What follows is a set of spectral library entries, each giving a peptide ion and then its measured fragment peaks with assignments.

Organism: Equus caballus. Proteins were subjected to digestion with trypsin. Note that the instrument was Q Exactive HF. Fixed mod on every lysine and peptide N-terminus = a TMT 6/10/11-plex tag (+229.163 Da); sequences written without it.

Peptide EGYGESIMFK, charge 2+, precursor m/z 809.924
110.072 <108>
120.081 <68> imm(F)
136.076 <49> imm(Y)
158.136 <22>
173.149 <66>
175.119 <62>
175.156 <35>
176.160 <85>
185.128 <21>
186.153 <62>
187.071 <34> internal GE
188.160 <112>
201.123 <132> internal SI
229.118 <139>
229.166 <25>
230.170 <999> whole tag
248.180 <207>
317.201 <26>
331.217 <170> a1
342.202 <94>
344.213 <34>
359.212 <263> b1
365.238 <21>
376.275 <361> y1
413.238 <28>
416.234 <136> b2
447.312 <95>
457.297 <25>
523.344 <178> y2
551.302 <139> a3
560.396 <33>
564.306 <24>
579.297 <103> b3
602.366 <34>
604.362 <20>
636.318 <78> b4
644.380 <22>
654.384 <184> y3
691.396 <39>
704.449 <39>
709.427 <33>
737.366 <75> a5
765.361 <167> b5
767.467 <47> y4
792.452 <20>
800.924 <24> parent-H2O 2+
805.497 <31>
824.398 <60> a6
834.382 <56> b6-H2O
852.393 <220> b6
854.500 <86> y5
892.528 <25>
937.482 <70> a7
947.465 <41> b7-H2O
965.476 <120> b7
983.544 <20> y6
1040.565 <54> y7
1096.517 <99> b8
1243.579 <28> b9
1260.649 <48> y9
1389.692 <20>
1460.728 <51>
1461.727 <124>
1464.734 <74>
Probability correct: 0.99

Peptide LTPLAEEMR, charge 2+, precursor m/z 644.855
110.072 <262>
112.087 <71> imm(R-NH3)
115.087 <50>
116.071 <58>
120.081 <89>
136.075 <53>
158.092 <134> y1-NH3
159.092 <61>
173.149 <59>
174.069 <57>
175.119 <379> y1
176.159 <64>
183.149 <63>
186.153 <60>
188.159 <76>
201.087 <53>
211.144 <53>
212.211 <76>
212.219 <36>
229.166 <48>
230.076 <42>
230.170 <999> whole tag
248.180 <336>
282.181 <69> internal PLA
289.132 <77> y2-NH3
306.159 <330> y2
315.258 <179> a1
317.202 <36>
329.237 <35>
330.129 <44> internal AEE
331.217 <37>
343.253 <246> b1
345.196 <60>
359.212 <113>
365.238 <39>
376.275 <173>
400.276 <61>
411.224 <46> internal PLAE
416.307 <47> a2
430.765 <75>
435.201 <77> y3
444.301 <230> b2
472.298 <71>
504.335 <34>
529.317 <55>
530.302 <40>
540.265 <42> internal PLAEE
573.344 <104>
601.350 <34>
626.443 <38> a4
635.280 <36> y5
654.439 <128> b4
725.475 <107> b5
828.390 <40> y7-NH3
845.417 <164> y7
854.518 <87> b6
902.438 <63>
946.465 <79> y8
983.558 <51> b7
1059.546 <42>
1130.588 <86>
1131.582 <120>
1133.598 <81>
1134.595 <106>
Probability correct: 0.99

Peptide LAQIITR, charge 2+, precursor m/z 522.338
110.072 <202>
112.087 <102> imm(R-NH3)
115.087 <60>
116.071 <82>
120.081 <103>
144.077 <48>
157.108 <31> y1-H2O
158.092 <168> y1-NH3
173.150 <31>
175.119 <716> y1
176.159 <37>
186.153 <61>
188.160 <81>
200.103 <171> internal AQ
212.081 <56>
212.090 <92>
214.155 <36> internal QI-CO
215.139 <51> internal IT
216.134 <37>
230.170 <705> whole tag
241.129 <34>
242.149 <36> internal QI
248.180 <93>
259.140 <197> y2-NH3
268.165 <34>
271.678 <51>
276.166 <76> y2
296.160 <30>
313.186 <161> internal AQI
315.259 <192> a1
343.254 <229> b1
372.223 <50> y3-NH3
376.275 <126>
381.249 <34>
383.729 <31>
386.296 <35> a2
389.250 <62> y3
414.291 <260> b2
426.270 <41> internal AQII
431.318 <113>
443.264 <51>
457.263 <39>
489.360 <30>
502.334 <66> y4
513.336 <40> parent-H2O 2+
514.355 <75> a3
537.290 <74>
541.345 <48>
542.350 <999> b3
548.289 <43>
587.323 <78>
627.439 <109> a4
630.391 <58> y5
655.433 <502> b4
662.374 <30>
701.429 <269> y6
768.517 <108> b5
814.513 <122>
868.526 <48>
869.518 <46>
871.534 <30>
885.550 <325>
886.550 <433>
889.558 <254>
Probability correct: 0.99

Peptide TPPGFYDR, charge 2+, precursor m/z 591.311
110.072 <718>
112.087 <77> imm(R-NH3)
115.087 <55>
116.071 <94>
120.081 <239> imm(F)
136.076 <269> imm(Y)
155.081 <88>
158.092 <126> y1-NH3
173.149 <95>
175.119 <748> y1
175.156 <62>
176.160 <120>
186.153 <55>
188.159 <99>
229.167 <47>
230.170 <999> whole tag
248.180 <496>
252.134 <72> internal PPG
255.145 <42>
259.196 <57>
273.119 <65> y2-NH3
287.191 <186>
301.205 <42>
301.243 <47>
302.149 <95> internal PGF
303.222 <330> a1
329.237 <57>
331.217 <331> b1
337.195 <59>
371.207 <109>
376.275 <113>
377.680 <42> y6 2+
384.244 <39>
399.202 <87> internal PPGF
436.182 <43> y3-NH3
437.217 <42>
465.213 <41> internal PGFY
534.270 <55>
558.854 <55>
562.264 <51> internal PPGFY
569.296 <39>
580.239 <87> internal PGFYD
582.344 <159> b4
614.860 <36>
643.370 <99>
657.298 <103> y5
677.292 <180> internal PPGFYD
678.906 <62>
694.319 <78>
695.299 <76>
701.417 <86> a5
719.419 <37>
729.413 <97> b5
737.323 <49> y6-NH3
754.351 <188> y6
791.372 <95>
833.392 <81> y7-H2O
834.377 <141> y7-NH3
851.404 <380> y7
980.468 <37>
1023.489 <114>
1024.488 <121>
1026.498 <72>
1027.496 <78>
Probability correct: 0.99